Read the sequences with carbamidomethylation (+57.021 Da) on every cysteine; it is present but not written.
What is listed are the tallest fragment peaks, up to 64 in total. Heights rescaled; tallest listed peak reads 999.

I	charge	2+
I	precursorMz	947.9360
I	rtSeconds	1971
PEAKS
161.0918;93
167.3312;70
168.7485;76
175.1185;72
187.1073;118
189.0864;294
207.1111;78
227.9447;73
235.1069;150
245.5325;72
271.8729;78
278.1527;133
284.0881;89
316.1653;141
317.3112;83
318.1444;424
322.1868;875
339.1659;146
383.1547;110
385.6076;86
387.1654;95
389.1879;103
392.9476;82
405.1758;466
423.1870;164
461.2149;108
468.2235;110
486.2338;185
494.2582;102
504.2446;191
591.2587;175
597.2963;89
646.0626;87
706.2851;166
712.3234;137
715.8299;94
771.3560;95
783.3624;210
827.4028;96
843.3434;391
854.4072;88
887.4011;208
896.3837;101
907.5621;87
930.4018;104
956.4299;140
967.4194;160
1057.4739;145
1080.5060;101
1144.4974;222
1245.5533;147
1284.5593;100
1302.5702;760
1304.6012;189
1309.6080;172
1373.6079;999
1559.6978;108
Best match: STFSVAGTSTLHDW(ox)E(-h2o)MK
Confidence in the match: 90%
Elemental formula: C83H123N21O28S
Intensity explained: 57%
Bond coverage: 14 of 16
Organism: Flavobacterium johnsoniae
Identified fragments: y12 = 1373.61; y11 = 1302.57; b4-H2O = 405.18; b3-H2O = 318.14; y6 = 843.34; b2 = 189.09; y9 = 1144.50; b5-H2O = 504.24; b13 = 1304.60; y4 = 591.26; y5 = 706.29; b4 = 423.19; internal FS = 235.11; y10 = 1245.55; y8 = 1057.47; y7 = 956.43; y2 = 278.15; internal SV = 187.11; y14 = 1559.70; y3 = 389.19; y11-H2O = 1284.56; y14-H2O^2 = 771.36; a2 = 161.09; internal FS-CO = 207.11

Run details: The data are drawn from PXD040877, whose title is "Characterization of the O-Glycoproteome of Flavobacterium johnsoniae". In terms of species, the sample is from Flavobacterium johnsoniae UW101. The sample: strain: UW101; extract: SDS-PAGE gel bands, trypsin digest. Proteolysis: trypsin. Mass spectrometer: Orbitrap Fusion Lumos.